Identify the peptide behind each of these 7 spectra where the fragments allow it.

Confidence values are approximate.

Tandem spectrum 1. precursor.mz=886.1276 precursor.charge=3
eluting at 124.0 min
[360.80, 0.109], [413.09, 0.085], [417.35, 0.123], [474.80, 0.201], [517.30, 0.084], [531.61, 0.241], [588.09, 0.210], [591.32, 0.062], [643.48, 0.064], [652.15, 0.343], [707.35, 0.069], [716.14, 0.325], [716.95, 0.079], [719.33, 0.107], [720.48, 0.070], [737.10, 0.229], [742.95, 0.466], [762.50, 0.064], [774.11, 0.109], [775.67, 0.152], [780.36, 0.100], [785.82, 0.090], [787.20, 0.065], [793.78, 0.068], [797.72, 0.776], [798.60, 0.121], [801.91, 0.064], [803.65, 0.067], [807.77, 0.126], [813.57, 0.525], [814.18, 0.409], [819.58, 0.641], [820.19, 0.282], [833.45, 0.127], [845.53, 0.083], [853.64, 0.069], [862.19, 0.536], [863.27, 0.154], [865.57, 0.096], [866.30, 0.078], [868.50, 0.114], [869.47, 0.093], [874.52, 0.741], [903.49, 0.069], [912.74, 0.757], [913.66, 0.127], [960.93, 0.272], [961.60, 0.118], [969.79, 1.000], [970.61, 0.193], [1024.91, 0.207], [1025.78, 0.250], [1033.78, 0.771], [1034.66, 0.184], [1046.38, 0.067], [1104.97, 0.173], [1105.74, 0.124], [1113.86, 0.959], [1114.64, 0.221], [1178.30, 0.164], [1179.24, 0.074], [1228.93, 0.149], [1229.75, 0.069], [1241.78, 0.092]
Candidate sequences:
* AETEC(cam)QNTEYQQLLDIK(tmtpro)IR (near certain, 99%)
Matched peaks: {"413.09": "b4-H2O", "417.35": "y4^2 or b7^2", "474.80": "y5^2", "588.09": "y7^2", "591.32": "b5", "652.15": "y8^2", "716.14": "y9^2", "719.33": "b6", "742.95": "y15^3", "785.82": "y16^3", "797.72": "y10^2", "819.58": "y17^3", "833.45": "y4 or b7", "862.19": "y11^2", "912.74": "y12^2 or b15^2", "969.79": "y13^2", "1033.78": "y14^2", "1046.38": "b9-NH3", "1113.86": "y15^2", "1178.30": "y16^2", "1228.93": "y17^2", "1241.78": "b18^2"}

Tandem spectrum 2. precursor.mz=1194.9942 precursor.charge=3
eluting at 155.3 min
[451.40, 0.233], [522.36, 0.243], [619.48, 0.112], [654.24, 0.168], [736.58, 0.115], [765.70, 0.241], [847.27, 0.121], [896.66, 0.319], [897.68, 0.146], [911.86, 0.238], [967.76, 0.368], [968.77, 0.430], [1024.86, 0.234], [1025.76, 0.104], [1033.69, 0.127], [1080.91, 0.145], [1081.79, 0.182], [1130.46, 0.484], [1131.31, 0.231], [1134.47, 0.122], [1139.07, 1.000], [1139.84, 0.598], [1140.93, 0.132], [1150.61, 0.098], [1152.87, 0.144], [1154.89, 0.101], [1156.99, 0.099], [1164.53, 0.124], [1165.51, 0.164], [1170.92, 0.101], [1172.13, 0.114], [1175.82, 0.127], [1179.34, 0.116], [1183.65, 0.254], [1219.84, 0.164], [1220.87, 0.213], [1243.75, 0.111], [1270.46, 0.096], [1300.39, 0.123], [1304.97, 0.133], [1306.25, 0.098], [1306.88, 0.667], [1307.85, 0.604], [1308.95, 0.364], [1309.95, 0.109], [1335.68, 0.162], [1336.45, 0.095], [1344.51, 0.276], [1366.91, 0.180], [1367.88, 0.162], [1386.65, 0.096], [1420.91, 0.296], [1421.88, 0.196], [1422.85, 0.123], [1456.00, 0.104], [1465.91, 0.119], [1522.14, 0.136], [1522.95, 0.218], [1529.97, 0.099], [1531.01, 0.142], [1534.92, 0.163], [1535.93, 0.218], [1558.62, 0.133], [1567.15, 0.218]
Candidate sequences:
* (tmtpro)-LGLALNFSVFYYEILNN(deam)PELAC(cam)TLAK(tmtpro) (toss-up, 40%)
* (tmtpro)-LGLALNFSVFYYEILN(deam)NPELAC(cam)TLAK(tmtpro) (long shot, 20%)
* (tmtpro)-LGLALNFSVFYYEILNNPELAC(cam)TLAK(tmtpro) isolated at M+1 (long shot, 15%)
* (tmtpro)-LGLALN(deam)FSVFYYEILNNPELAC(cam)TLAK(tmtpro) (long shot, 15%)
A deamidated peptide is hard to tell from a heavier isotope of the unmodified one.
Matched peaks under the best match: {"451.40": "y1", "522.36": "y2", "736.58": "y4", "896.66": "y5", "897.68": "y5 iso1", "911.86": "b13^2", "967.76": "y6", "1024.86": "b15^2", "1033.69": "b7", "1081.79": "b16^2", "1130.46": "b17-H2O^2", "1139.07": "b17^2", "1219.84": "b9", "1306.88": "y9", "1307.85": "y9 iso1", "1344.51": "b21^2", "1366.91": "b10", "1367.88": "b10 iso1", "1421.88": "y10", "1422.85": "y10 iso1", "1465.91": "b23-H2O^2", "1529.97": "b11", "1535.93": "y11", "1567.15": "b25^2"}

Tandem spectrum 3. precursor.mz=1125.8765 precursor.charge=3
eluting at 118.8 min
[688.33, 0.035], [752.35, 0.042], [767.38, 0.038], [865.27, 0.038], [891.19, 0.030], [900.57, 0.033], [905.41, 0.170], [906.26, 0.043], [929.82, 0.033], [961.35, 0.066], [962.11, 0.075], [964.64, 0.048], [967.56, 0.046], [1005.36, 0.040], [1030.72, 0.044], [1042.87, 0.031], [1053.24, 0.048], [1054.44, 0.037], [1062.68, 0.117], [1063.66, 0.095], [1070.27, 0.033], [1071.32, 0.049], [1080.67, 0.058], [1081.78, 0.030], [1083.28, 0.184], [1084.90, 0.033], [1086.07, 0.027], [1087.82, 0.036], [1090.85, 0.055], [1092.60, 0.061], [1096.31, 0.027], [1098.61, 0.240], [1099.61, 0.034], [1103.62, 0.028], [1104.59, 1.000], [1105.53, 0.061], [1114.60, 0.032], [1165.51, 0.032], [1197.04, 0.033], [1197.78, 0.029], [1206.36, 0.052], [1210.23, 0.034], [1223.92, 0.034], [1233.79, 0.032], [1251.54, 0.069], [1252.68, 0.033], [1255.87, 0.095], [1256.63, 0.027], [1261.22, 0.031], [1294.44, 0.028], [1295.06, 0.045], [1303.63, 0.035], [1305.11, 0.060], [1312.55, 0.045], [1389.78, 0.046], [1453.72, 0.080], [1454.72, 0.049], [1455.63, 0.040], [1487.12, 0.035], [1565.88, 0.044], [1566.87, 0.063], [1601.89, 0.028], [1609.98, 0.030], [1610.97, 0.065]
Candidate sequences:
* (tmtpro)-TLYDAELSQMQ(deam)SHISDTSVVLSM(ox)DNNR (long shot, 35%)
* (tmtpro)-TLYDAELSQ(deam)MQSHISDTSVVLSM(ox)DNNR (long shot, 30%)
* (tmtpro)-TLYDAELSQMQSHISDTSVVLSM(ox)DNNR isolated at M+1 (long shot, 20%)
* other (long shot, 15%)
A deamidated peptide is hard to tell from a heavier isotope of the unmodified one.
Matched peaks under the best match: {"752.35": "y6", "905.41": "b13^2", "962.11": "b14^2", "964.64": "y8", "1063.66": "y9", "1104.59": "b17-H2O^2", "1197.78": "b8", "1453.72": "y13", "1454.72": "y13 iso1", "1566.87": "y14"}

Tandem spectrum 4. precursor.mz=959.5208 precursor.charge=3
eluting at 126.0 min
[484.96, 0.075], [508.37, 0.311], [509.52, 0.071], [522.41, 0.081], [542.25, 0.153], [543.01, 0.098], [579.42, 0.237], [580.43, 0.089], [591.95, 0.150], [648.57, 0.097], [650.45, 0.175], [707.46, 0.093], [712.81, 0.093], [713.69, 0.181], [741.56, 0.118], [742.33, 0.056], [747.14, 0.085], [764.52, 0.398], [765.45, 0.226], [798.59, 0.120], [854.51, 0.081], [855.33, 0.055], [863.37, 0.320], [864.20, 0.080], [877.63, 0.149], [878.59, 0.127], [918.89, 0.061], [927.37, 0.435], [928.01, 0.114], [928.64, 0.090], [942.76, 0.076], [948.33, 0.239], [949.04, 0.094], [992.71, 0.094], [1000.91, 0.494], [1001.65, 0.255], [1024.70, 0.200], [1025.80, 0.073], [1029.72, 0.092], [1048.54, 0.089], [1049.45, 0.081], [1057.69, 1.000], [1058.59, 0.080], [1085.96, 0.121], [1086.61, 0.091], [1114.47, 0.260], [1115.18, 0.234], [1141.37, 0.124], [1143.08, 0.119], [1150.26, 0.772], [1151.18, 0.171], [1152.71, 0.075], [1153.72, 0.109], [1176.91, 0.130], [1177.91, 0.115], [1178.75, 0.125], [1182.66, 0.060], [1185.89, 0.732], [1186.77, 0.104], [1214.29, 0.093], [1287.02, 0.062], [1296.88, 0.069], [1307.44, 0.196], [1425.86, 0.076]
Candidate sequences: no reliable match

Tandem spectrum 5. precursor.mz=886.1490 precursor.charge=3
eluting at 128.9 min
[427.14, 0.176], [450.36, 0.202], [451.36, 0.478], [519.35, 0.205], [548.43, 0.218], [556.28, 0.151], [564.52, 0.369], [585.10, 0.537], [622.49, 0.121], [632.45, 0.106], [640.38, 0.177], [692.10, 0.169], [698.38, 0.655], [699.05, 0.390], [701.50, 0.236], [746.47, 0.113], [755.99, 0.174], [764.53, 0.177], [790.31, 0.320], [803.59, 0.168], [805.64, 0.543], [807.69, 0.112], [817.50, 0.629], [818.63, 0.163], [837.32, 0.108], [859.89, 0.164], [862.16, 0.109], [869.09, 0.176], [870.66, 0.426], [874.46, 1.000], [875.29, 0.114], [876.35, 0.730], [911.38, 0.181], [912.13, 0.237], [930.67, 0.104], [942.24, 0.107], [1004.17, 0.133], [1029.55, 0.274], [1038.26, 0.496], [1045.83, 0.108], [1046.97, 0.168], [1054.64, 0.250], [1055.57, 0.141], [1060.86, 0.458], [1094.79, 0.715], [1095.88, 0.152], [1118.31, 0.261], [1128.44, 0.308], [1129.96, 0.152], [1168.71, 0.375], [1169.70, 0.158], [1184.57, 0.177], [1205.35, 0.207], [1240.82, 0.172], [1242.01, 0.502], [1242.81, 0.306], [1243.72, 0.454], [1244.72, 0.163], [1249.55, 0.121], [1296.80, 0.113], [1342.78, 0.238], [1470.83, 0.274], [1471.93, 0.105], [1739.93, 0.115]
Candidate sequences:
* (tmtpro)-VDINAPDVDVRGPDWHLK(tmtpro) isolated at M+2 (near certain, 99%)
Matched peaks: {"451.36": "y1", "519.35": "b2", "564.52": "y2", "622.49": "b9^2", "632.45": "b3", "701.50": "y3", "746.47": "b4", "817.50": "b5", "818.63": "b5 iso1", "862.16": "y12-H2O^2", "1029.55": "b7", "1243.72": "b9", "1244.72": "b9 iso1", "1342.78": "b10"}

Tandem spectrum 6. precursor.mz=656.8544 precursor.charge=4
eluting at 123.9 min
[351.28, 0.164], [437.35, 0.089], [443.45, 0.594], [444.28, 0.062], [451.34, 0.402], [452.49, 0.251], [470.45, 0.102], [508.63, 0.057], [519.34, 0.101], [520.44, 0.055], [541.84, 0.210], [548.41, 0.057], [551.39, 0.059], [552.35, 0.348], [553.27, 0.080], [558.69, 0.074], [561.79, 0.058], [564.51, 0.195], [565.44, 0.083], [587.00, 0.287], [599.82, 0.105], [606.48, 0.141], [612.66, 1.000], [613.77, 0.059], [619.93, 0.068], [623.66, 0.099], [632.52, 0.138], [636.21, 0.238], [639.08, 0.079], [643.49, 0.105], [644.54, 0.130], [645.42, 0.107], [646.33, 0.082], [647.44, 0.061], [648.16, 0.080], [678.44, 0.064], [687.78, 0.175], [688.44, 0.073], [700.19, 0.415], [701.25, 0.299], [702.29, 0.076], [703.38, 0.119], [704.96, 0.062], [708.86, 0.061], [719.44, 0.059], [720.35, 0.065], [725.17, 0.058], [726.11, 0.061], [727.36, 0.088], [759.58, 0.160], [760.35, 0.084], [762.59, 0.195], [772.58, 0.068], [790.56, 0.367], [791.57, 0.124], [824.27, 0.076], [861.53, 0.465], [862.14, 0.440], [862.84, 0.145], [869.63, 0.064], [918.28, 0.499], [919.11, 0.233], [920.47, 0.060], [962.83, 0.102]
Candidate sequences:
* (tmtpro)-VDISAPDVDVHGPDW(ox)HLK(tmtpro) (likely, 75%)
* other (long shot, 25%)
Matched peaks: {"451.34": "y1", "470.45": "y9^3", "519.34": "b2", "541.84": "y11^3", "564.51": "y2", "565.44": "y2 iso1", "587.00": "y7^2", "612.66": "y13^3", "632.52": "b3", "704.96": "y9^2", "719.44": "b4", "727.36": "b11^2", "762.59": "y10^2 or a5", "772.58": "b5-H2O", "790.56": "b5", "791.57": "b5 iso1", "861.53": "b14^2", "918.28": "y13^2", "962.83": "b15^2"}

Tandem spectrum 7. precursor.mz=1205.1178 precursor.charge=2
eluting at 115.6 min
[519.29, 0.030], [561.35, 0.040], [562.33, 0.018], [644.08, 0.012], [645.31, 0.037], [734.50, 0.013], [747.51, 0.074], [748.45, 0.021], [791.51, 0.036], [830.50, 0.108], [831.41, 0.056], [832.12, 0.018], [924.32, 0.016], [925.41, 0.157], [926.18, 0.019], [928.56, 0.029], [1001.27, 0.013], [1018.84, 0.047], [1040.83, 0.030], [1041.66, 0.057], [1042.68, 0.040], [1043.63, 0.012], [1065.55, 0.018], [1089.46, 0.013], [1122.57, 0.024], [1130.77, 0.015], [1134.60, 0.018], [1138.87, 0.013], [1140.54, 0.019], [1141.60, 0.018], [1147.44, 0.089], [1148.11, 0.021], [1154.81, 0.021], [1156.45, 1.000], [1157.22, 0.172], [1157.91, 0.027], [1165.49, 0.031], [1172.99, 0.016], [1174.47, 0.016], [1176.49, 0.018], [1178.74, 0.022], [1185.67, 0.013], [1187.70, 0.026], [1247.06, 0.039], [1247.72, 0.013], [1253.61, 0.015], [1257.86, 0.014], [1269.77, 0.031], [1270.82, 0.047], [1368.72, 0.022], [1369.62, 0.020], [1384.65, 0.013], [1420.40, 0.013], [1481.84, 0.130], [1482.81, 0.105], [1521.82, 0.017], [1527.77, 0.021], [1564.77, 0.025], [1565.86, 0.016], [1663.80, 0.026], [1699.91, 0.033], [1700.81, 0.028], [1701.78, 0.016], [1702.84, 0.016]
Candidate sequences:
* (tmtpro)-VDIDT(ph)PDIDIHGPEGK(tmtpro) (very likely, 95%)
Matched peaks: {"519.29": "b2", "734.50": "y4", "747.51": "b4", "748.45": "b4 iso1", "791.51": "y5", "830.50": "b5-H3PO4", "831.41": "b5-H3PO4 iso1", "1041.66": "y7", "1122.57": "b7-H2O", "1156.45": "prec-H3PO4^2", "1253.61": "b8", "1269.77": "y9", "1270.82": "b9-H3PO4", "1368.72": "b9", "1369.62": "b9 iso1", "1481.84": "y11", "1482.81": "y11 iso1", "1564.77": "y12-H3PO4", "1565.86": "y12-H3PO4 iso1"}

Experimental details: Biological source: Homo sapiens. The sample: strain: HEK293A; material: cells; extract: streptavidin pulldown of biotinylated proteins; multiplexed conditions: Galphaq(Q209L)-TurboID, Galphaq(wild type)-TurboID, TurboID-CaaX control. Proteolysis was carried out with trypsin. MS2 spectra: CID, acquired on Orbitrap Fusion. The fragment scans are low resolution (about ±0.5 m/z).